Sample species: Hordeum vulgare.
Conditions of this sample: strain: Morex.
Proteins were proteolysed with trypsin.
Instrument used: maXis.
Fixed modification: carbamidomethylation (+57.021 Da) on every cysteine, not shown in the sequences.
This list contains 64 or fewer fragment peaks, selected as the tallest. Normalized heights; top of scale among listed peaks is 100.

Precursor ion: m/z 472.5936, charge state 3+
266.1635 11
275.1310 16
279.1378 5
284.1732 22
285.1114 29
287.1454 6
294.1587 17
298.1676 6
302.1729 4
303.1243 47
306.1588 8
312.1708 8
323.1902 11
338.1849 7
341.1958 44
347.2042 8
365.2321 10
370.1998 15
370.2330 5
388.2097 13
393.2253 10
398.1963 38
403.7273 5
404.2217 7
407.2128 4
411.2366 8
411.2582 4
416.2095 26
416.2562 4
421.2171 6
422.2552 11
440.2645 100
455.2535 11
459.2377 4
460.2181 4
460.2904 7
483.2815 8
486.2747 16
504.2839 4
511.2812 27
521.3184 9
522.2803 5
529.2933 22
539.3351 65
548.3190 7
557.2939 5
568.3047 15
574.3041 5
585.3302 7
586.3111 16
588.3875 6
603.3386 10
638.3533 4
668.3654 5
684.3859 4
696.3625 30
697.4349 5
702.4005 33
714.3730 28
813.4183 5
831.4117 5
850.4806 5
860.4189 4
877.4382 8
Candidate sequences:
1. MPELRSGVRQSR (60%)
2. anything else (40%)
Precursor neutral mass: 1414.759 Da
Ion assignments: y5(2+) = 323.1902, y4-NH3 = 529.2933, y10-H2O(2+) = 585.3302, y6-H2O = 684.3859, b6-H2O = 696.3625, y6 = 702.4005, b6 = 714.3730